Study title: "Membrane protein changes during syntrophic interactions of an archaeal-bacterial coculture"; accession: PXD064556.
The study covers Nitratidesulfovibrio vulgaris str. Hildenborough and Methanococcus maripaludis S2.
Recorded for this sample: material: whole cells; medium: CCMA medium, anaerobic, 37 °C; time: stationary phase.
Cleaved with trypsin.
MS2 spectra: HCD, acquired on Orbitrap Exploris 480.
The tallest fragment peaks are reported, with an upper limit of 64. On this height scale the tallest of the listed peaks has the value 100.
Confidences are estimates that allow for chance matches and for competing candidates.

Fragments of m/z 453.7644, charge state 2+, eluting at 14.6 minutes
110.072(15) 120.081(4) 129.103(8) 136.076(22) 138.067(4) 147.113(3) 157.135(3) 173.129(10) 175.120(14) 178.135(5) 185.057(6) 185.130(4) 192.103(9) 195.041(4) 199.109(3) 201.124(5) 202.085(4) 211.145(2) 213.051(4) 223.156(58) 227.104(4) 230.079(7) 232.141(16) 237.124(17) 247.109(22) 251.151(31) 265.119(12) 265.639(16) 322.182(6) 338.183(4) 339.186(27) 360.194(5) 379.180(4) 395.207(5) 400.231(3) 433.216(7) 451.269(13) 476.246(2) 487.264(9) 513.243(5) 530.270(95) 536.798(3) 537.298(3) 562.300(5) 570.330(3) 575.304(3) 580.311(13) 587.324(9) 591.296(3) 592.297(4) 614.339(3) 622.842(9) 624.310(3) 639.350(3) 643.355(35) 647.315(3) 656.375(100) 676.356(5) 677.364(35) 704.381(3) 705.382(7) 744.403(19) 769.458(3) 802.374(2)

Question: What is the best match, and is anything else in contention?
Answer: HIPIVDGR
Chance of being right: 0.98

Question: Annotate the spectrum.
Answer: 656.38 y6; 223.16 a2; 251.15 b2; 232.14 y2; 110.07 imm(H); 175.12 y1; 769.46 y7; 639.35 y6-NH3

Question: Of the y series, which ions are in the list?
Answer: y1, y2, y6 and y7.

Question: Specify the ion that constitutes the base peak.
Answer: m/z 656.375 is due to y6, that is, the last 6 residues (PIVDGR), charge 1+.

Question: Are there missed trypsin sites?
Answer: Zero.

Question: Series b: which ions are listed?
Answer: b2.